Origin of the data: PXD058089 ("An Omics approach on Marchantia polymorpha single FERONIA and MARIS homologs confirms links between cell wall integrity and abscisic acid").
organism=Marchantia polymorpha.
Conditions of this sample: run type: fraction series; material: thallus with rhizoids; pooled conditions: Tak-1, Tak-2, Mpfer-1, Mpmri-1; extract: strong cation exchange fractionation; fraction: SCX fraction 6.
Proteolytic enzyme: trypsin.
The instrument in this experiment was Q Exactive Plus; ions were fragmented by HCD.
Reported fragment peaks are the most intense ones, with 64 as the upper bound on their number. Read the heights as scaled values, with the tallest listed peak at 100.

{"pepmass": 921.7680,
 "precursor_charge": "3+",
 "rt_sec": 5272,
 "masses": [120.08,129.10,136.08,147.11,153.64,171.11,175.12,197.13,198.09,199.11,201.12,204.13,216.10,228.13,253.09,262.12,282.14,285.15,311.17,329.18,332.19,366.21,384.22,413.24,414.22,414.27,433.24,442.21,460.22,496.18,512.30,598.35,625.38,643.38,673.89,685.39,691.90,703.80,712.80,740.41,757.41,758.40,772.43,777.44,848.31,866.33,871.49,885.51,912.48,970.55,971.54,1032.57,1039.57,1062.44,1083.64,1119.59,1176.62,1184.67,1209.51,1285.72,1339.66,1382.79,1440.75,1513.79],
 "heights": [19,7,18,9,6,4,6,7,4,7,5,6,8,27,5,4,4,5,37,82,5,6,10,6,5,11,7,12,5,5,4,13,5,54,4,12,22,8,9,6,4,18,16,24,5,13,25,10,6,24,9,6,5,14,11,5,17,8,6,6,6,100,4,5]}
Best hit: DHAGDGPDTPVFNTYGSFLSSPSPLGK
How sure: 99%
Modifications: none; Formula: C123H179N31O42; Cleavages seen: 17 of 26
Identified fragments: [(120.08, "Imm-F"), (136.08, "Imm-Y"), (1176.62, "y12"), (772.43, "y8"), (1062.44, "b11"), (866.33, "b9"), (598.35, "y6"), (685.39, "y7"), (414.27, "y4"), (885.51, "y9"), (712.80, "b14(2+)"), (147.11, "y1"), (703.80, "b14-H2O(2+)"), (129.10, "y1-H2O"), (1339.66, "y13"), (1209.51, "b12"), (1032.57, "y10"), (204.13, "y2"), (1119.59, "y11"), (848.31, "b9-H2O"), (253.09, "b2"), (496.18, "b5"), (282.14, "PSP internal"), (1440.75, "y14")]
Probable co-eluting peptide: LNTMPTTLVLDPLTGQK/2 at m/z 921.51, with b2 228.13, b3 329.18, y3 332.19, y4 433.24, b4 460.22, y6 643.38, y7 758.40, y8 871.49, y9 970.55, y10 1083.64, y13 1382.79